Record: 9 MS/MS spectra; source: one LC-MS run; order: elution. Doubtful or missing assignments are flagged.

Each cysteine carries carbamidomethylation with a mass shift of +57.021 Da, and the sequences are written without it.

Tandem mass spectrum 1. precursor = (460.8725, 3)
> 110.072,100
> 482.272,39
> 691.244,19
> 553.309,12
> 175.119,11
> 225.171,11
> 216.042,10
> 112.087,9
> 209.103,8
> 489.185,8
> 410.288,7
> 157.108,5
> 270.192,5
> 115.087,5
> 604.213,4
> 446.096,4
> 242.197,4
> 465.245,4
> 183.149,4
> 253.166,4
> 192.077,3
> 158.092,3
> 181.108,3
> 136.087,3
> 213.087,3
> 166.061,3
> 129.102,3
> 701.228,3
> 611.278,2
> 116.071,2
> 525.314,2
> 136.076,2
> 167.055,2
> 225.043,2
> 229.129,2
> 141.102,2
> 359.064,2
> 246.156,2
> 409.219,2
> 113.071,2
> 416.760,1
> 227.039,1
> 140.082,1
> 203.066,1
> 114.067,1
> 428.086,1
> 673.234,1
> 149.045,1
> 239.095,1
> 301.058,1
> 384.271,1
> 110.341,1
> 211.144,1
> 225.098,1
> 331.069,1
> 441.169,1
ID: RLPDAHSDY[Phospho]AR
Confidence: 0.99
Runners-up: none close
PTMs: phosphorylation on Y9 | Calculated mass: 1379.5983 Da | Bond coverage: 8 of 10 | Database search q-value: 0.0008 | Protein match: RNA-binding protein 14 (Rbm14, Q8C2Q3)
Fragment matches: 110.072 [immonium H], 112.087 [immonium R-NH3], 136.076 [immonium Y], 157.108 [y1-H2O], 158.092 [y1-NH3], 175.119 [y1], 181.108 [int. AH-CO], 183.149 [int. LP-CO], 203.066 [int. SD], 209.103 [int. AH], 211.144 [int. LP], 213.087 [int. PD], 216.042 [immonium Y(ph)], 225.098 [int. HS], 229.129 [y2-NH3], 242.197 [a2], 246.156 [y2], 253.166 [b2-NH3], 270.192 [b2], 331.069 [int. DY[Phospho]-CO], 359.064 [int. DY[Phospho]], 428.086 [int. SDY[Phospho]-H2O], 441.169 [y7-H2O++], 446.096 [int. SDY[Phospho]], 465.245 [b4-NH3], 482.272 [b4], 489.185 [y3], 525.314 [a5], 553.309 [b5], 604.213 [y4], 673.234 [y5-H2O], 691.244 [y5]

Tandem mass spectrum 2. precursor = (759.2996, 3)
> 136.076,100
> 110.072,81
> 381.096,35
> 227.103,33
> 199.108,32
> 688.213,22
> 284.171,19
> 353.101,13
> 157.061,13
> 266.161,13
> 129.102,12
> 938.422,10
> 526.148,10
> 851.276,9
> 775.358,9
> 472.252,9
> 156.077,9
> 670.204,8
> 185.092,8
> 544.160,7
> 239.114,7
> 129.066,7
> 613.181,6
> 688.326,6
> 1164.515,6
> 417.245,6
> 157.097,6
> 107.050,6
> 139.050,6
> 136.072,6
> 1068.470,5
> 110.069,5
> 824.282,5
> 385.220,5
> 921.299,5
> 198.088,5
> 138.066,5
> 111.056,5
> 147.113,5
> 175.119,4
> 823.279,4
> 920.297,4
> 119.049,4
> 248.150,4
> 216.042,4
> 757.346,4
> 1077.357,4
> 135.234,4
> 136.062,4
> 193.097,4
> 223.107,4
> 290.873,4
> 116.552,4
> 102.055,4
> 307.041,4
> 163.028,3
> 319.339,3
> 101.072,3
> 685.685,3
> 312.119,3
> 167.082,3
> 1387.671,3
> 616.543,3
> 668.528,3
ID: HY[Phospho]YSGYSSSPEYSSESTHK
Confidence: 0.98
Runners-up: none close
PTMs: phosphorylation on Y2 | Calculated mass: 2274.8743 Da | Bond coverage: 12 of 18 | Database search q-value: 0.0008 | Protein match: Protein phosphatase 1 regulatory subunit 29 (Elfn2, Q68FM6)
Fragment matches: 102.055 [immonium E], 110.072 [immonium H], 129.102 [y1-H2O], 136.076 [immonium Y], 147.113 [y1], 157.097 [int. SP-CO], 167.082 [int. SP-H2O], 185.092 [int. SP], 199.108 [int. PE-CO], 216.042 [immonium Y(ph)], 227.103 [int. PE], 239.114 [int. TH], 266.161 [y2-H2O], 284.171 [y2], 353.101 [a2], 381.096 [b2], 385.220 [y3], 472.252 [y4], 526.148 [b3-H2O], 544.160 [b3], 613.181 [b4-H2O], 670.204 [b5-H2O], 688.213 [b5], 688.326 [y6], 757.346 [y7-H2O], 775.358 [y7], 823.279 [a6], 851.276 [b6], 920.297 [b7-H2O], 938.422 [y8], 1164.515 [y10]

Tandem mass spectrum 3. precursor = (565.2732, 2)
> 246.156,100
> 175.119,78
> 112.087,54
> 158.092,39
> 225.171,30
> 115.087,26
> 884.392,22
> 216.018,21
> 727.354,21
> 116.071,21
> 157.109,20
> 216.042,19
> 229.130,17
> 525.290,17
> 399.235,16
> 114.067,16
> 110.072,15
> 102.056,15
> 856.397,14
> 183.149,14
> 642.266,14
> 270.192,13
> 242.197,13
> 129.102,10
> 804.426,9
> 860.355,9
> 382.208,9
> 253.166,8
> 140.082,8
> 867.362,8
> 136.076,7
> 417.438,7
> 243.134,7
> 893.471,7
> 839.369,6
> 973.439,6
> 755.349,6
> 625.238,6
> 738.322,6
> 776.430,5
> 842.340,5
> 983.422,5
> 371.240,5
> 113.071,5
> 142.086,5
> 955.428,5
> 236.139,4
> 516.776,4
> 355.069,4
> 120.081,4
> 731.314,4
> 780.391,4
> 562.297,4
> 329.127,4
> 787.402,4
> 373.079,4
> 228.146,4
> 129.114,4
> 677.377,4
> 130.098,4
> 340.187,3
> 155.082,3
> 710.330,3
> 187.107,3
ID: RIEY[Phospho]IEAR
Confidence: 0.99
Runners-up: none close
PTMs: phosphorylation on Y4 | Calculated mass: 1128.5329 Da | Bond coverage: 7 of 7 | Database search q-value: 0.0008 | Protein match: Protein BRICK1 (Brk1, Q91VR8)
Fragment matches: 102.056 [immonium E], 112.087 [immonium R-NH3], 129.114 [a1], 136.076 [immonium Y], 157.109 [y1-H2O], 158.092 [y1-NH3], 175.119 [y1], 216.042 [immonium Y(ph)], 228.146 [y2-H2O], 229.130 [y2-NH3], 242.197 [a2], 243.134 [int. IE], 246.156 [y2], 253.166 [b2-NH3], 270.192 [b2], 355.069 [int. EY[Phospho]-H2O], 371.240 [a3], 373.079 [int. EY[Phospho]], 382.208 [b3-NH3], 399.235 [b3], 625.238 [b4-NH3], 642.266 [b4], 727.354 [a5], 731.314 [y5], 738.322 [b5-NH3], 755.349 [b5], 842.340 [y6-H2O], 856.397 [a6], 860.355 [y6], 867.362 [b6-NH3], 884.392 [b6], 955.428 [b7], 973.439 [y7]

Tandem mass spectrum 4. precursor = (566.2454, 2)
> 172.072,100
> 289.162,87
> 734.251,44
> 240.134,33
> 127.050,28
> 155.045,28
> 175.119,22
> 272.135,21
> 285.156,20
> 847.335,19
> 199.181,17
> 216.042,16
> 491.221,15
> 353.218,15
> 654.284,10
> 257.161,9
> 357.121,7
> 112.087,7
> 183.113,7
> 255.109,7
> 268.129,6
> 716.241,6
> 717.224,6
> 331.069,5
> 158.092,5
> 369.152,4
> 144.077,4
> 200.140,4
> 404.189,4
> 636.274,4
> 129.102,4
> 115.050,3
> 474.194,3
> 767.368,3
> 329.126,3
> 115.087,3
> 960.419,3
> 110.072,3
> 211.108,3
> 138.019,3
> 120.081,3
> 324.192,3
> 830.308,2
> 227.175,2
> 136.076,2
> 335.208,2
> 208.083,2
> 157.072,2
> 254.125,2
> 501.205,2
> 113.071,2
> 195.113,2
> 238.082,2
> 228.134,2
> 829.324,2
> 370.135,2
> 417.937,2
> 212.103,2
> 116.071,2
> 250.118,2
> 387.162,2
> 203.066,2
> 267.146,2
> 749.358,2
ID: GNLIY[Phospho]SDNR
Confidence: 0.99
Runners-up: none close
PTMs: phosphorylation on Y5 | Calculated mass: 1130.4758 Da | Bond coverage: 7 of 8 | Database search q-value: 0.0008 | Protein match: Glutamate receptor ionotropic, NMDA 2A (Grin2a, P35436)
Fragment matches: 112.087 [immonium R-NH3], 136.076 [immonium Y], 144.077 [a2], 155.045 [b2-NH3], 158.092 [y1-NH3], 172.072 [b2], 175.119 [y1], 199.181 [int. LI-CO], 200.140 [int. NL-CO], 203.066 [int. SD], 216.042 [immonium Y(ph)], 227.175 [int. LI], 228.134 [int. NL], 257.161 [a3], 267.146 [b3-H2O], 268.129 [b3-NH3], 272.135 [y2-NH3], 285.156 [b3], 289.162 [y2], 329.126 [int. IY[Phospho]-CO], 331.069 [int. Y[Phospho]S], 357.121 [int. IY[Phospho]], 387.162 [y3-NH3], 404.189 [y3], 474.194 [y4-NH3], 491.221 [y4], 716.241 [y5-H2O], 717.224 [y5-NH3], 734.251 [y5], 829.324 [y6-H2O], 830.308 [y6-NH3], 847.335 [y6], 960.419 [y7]

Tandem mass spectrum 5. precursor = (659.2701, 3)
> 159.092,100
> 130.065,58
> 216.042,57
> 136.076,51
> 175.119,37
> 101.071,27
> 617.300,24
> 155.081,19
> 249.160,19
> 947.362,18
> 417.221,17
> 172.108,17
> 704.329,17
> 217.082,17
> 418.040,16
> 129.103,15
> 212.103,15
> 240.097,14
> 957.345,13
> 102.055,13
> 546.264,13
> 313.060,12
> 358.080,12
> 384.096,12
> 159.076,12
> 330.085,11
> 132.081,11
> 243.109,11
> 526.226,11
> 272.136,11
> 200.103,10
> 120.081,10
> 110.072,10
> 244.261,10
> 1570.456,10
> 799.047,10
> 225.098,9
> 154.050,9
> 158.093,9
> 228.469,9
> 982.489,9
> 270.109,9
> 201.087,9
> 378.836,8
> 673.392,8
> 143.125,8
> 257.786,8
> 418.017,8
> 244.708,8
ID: QASEQNWANY[Phospho]SAEQNR
Confidence: 0.90
Runners-up: none close
PTMs: phosphorylation on Y10 | Calculated mass: 1974.7857 Da | Bond coverage: 7 of 15 | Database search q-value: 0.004 | Protein match: Gap junction alpha-1 protein (Gja1, P23242)
Fragment matches: 101.071 [a1], 102.055 [immonium E], 136.076 [immonium Y], 158.093 [y1-NH3], 159.076 [int. AS], 159.092 [immonium W], 172.108 [a2], 175.119 [y1], 200.103 [b2], 201.087 [int. AE], 216.042 [immonium Y(ph)], 217.082 [int. SE], 243.109 [int. QN], 270.109 [b3-NH3], 272.136 [y2-NH3], 330.085 [int. NY[Phospho]-CO], 358.080 [int. NY[Phospho]], 417.221 [y3], 526.226 [b5-H2O], 546.264 [y4], 617.300 [y5], 704.329 [y6], 947.362 [y7]

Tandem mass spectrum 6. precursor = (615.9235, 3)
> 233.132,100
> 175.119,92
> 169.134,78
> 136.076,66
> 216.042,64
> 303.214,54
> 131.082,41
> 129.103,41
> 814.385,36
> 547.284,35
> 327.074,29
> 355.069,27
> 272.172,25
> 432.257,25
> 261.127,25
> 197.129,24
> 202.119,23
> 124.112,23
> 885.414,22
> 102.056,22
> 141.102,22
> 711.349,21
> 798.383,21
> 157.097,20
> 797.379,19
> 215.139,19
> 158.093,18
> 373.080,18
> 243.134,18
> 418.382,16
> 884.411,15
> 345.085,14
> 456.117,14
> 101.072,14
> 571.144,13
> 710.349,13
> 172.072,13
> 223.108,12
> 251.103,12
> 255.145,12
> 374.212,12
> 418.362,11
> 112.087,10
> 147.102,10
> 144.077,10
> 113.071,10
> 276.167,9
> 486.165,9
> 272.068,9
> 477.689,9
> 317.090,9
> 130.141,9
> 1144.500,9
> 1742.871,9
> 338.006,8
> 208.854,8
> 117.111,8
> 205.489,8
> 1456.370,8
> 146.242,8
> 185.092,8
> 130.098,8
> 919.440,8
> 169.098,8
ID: M[Oxidation]LLEY[Phospho]TDSSYDEKR
Confidence: 0.90
Runners-up: M[Oxidation]LLEYT[Phospho]DSSYDEKR [0.05]
Positional isomers that this scan does not fully resolve.
PTMs: oxidation on M1 and phosphorylation on Y5 | Calculated mass: 1844.7540 Da | Bond coverage: 9 of 13 | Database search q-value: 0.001 | Protein match: Glutathione S-transferase Mu 1 (Gstm1, P10649)
Fragment matches (top candidate): 102.056 [immonium E], 112.087 [immonium R-NH3], 136.076 [immonium Y], 158.093 [y1-NH3], 175.119 [y1], 197.129 [b2-CH4SO], 216.042 [immonium Y(ph)], 233.132 [a2], 261.127 [b2], 303.214 [y2], 374.212 [b3], 432.257 [y3], 486.165 [int. LEY[Phospho]], 547.284 [y4], 710.349 [y5], 797.379 [y6], 884.411 [y7]

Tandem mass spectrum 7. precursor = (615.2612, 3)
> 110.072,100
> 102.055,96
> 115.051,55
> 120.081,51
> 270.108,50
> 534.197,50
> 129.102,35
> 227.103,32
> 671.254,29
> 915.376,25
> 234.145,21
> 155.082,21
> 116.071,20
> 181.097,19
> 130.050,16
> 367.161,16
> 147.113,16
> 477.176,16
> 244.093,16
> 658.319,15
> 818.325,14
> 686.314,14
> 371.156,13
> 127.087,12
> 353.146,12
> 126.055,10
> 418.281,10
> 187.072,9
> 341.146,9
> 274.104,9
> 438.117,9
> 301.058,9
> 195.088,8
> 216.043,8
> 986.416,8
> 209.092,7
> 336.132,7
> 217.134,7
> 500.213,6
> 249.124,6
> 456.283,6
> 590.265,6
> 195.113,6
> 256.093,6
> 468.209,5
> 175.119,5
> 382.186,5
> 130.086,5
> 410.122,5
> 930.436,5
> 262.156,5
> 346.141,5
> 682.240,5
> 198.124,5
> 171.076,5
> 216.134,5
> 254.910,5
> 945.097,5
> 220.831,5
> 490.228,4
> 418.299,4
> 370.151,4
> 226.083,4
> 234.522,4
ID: GGEPPGDTFAPFHGY[Phospho]SK
Confidence: 0.99
Runners-up: none close
PTMs: phosphorylation on Y15 | Calculated mass: 1842.7614 Da | Bond coverage: 11 of 16 | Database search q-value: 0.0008 | Protein match: Ras/Rap GTPase-activating protein SynGAP (Syngap1, F6SEU4)
Fragment matches: 102.055 [immonium E], 110.072 [immonium H], 115.051 [b2], 120.081 [immonium F], 127.087 [int. PG-CO], 129.102 [y1-H2O], 130.086 [y1-NH3], 147.113 [y1], 155.082 [int. PG], 187.072 [int. GE], 195.088 [int. HG], 195.113 [int. PP], 209.092 [int. EP-H2O], 216.043 [immonium Y(ph)], 216.134 [y2-H2O], 226.083 [b3-H2O], 227.103 [int. EP], 234.145 [y2], 244.093 [b3], 249.124 [int. TF], 256.093 [int. GDT-H2O], 270.108 [int. PGD], 274.104 [int. GDT], 301.058 [int. GY[Phospho]], 336.132 [y5++], 341.146 [b4], 367.161 [int. PPGD], 371.156 [int. PGDT], 382.186 [int. PFH], 438.117 [int. HGY[Phospho]], 468.209 [int. PPGDT], 477.176 [y3], 534.197 [y4], 671.254 [y5], 682.240 [int. PFHGY[Phospho]], 818.325 [y6], 915.376 [y7], 986.416 [y8]

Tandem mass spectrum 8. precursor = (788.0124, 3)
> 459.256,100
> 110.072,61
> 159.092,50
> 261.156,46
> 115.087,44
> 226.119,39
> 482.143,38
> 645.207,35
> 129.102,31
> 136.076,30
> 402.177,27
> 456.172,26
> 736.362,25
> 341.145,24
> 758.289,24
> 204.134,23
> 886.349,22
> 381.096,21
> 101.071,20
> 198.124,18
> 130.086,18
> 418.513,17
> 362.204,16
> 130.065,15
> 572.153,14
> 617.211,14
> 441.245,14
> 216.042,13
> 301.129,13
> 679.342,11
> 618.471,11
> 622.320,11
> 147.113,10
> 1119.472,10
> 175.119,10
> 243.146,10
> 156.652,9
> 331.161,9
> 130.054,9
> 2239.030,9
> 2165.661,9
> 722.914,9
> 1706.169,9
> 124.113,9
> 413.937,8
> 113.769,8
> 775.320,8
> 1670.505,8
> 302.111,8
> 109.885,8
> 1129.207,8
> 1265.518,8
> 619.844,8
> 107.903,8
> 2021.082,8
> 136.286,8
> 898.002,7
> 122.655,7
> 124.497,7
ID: TY[Phospho]HYLQVPQDDWGGYPTGGK
Confidence: 0.60
Runners-up: TYHY[Phospho]LQVPQDDWGGYPTGGK [0.40]
Positional isomers that this scan does not fully resolve.
Protein match: Disks large-associated protein 3 (Dlgap3, Q6PFD5)
Fragment matches (top candidate): 101.071 [immonium Q], 110.072 [immonium H], 129.102 [y1-H2O], 130.086 [y1-NH3], 136.076 [immonium Y], 147.113 [y1], 159.092 [immonium W], 198.124 [int. PQ-CO], 204.134 [y2], 216.042 [immonium Y(ph)], 226.119 [int. PQ], 243.146 [y3-H2O], 261.156 [y3], 301.129 [int. HY], 302.111 [int. DW], 341.145 [int. PQD], 362.204 [y4], 381.096 [int. Y[Phospho]H], 441.245 [y5-H2O], 456.172 [int. PQDD], 459.256 [y5], 482.143 [b3], 617.211 [a4], 622.320 [y6], 645.207 [b4], 679.342 [y7], 736.362 [y8], 758.289 [b5], 886.349 [b6]

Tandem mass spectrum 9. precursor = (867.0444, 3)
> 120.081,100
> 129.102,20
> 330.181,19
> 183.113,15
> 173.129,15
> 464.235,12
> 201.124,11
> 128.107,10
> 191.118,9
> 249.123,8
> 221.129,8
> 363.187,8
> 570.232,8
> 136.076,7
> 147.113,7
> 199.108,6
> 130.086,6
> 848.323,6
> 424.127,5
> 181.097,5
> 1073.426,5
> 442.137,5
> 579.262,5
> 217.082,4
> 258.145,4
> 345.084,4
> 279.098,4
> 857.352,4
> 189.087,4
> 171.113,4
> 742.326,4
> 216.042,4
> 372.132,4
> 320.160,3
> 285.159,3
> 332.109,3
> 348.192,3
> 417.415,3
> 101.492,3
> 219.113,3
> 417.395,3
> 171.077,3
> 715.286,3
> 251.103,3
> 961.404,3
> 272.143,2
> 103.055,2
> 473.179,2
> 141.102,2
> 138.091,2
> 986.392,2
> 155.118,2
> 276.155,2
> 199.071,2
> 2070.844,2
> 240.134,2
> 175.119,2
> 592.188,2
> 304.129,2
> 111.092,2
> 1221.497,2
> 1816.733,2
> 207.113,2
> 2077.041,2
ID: VTFAPTYKY[Phospho]DLFSEDYDTSEK
Confidence: 0.60
Runners-up: VTFAPTY[Phospho]KYDLFSEDYDTSEK [0.35]
Positional isomers that this scan does not fully resolve.
Protein match: Synaptojanin-1 (Synj1, Q8CHC4)
Fragment matches (top candidate): 120.081 [immonium F], 129.102 [y1-H2O], 130.086 [y1-NH3], 136.076 [immonium Y], 147.113 [y1], 171.077 [int. TS-H2O], 171.113 [int. PT-CO], 173.129 [a2], 181.097 [int. PT-H2O], 183.113 [b2-H2O], 189.087 [int. TS], 191.118 [int. FA-CO], 199.071 [int. SE-H2O], 199.108 [int. PT], 201.124 [b2], 216.042 [immonium Y(ph)], 217.082 [int. SE], 219.113 [int. FA], 221.129 [int. TF-CO], 249.123 [int. TF], 251.103 [int. DY-CO], 258.145 [y2-H2O], 276.155 [y2], 279.098 [int. DY], 320.160 [int. TFA], 330.181 [b3-H2O], 332.109 [int. SED], 348.192 [b3], 363.187 [y3], 372.132 [int. KY[Phospho]], 464.235 [y4], 579.262 [y5], 742.326 [y6], 848.323 [int. PTYKY[Phospho]D], 857.352 [y7], 986.392 [y8], 1073.426 [y9]

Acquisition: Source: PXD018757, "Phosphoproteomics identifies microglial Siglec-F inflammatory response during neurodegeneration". The analysed material came from Mus musculus. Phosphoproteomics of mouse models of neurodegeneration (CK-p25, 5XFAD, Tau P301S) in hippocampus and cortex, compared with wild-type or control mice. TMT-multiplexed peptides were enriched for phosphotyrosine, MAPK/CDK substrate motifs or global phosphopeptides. Sample details: method: TMT labelled, phosphopeptide enrichment, LC-MS/MS; extract: phosphotyrosine enrichment. The protease here was trypsin. MS2 fragmentation method: HCD.